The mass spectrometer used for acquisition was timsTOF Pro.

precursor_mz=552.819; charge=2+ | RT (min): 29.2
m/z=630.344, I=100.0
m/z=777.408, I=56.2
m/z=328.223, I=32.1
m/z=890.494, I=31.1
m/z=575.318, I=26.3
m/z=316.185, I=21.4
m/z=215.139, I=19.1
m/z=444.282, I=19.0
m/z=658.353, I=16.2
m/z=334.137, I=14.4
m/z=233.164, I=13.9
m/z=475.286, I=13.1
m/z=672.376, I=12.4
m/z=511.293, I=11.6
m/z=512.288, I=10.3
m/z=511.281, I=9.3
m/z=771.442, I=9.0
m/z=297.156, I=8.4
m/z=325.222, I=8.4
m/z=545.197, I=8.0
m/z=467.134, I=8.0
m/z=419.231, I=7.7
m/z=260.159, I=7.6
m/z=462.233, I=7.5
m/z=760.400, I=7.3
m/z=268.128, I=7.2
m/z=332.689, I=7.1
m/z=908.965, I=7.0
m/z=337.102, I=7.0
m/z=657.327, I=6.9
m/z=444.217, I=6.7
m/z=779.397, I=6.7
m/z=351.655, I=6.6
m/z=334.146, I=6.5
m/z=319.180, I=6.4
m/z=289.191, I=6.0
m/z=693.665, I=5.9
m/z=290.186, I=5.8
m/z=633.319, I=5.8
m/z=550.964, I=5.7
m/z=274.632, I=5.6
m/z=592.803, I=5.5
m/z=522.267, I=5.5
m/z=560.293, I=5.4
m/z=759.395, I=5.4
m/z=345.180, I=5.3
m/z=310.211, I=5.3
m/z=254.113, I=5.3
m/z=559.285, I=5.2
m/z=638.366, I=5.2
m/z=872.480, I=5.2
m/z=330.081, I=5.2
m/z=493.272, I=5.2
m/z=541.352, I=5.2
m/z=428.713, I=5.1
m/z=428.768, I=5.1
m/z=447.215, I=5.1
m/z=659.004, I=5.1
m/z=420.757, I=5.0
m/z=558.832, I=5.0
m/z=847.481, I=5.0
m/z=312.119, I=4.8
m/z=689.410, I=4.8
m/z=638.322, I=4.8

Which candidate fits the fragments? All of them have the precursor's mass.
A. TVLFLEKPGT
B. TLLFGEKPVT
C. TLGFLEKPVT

Candidate B. Matches among the b and y ions: 0 for A, 8 for B and 5 for C.

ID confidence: very high
Marked peaks: y3+ (316.185); y4+ (444.282); y6+ (630.344); y7+ (777.408); y8+ (890.494); b2+ (215.139); b3+ (328.223); b4+ (475.286); y7-H2O+ (759.395); y7-NH3+ (760.400); y8-H2O+ (872.480); b3-H2O+ (310.211); b7-H2O+ (771.442); internal KPV (325.222); internal FGE (334.137); internal FGEK (462.233)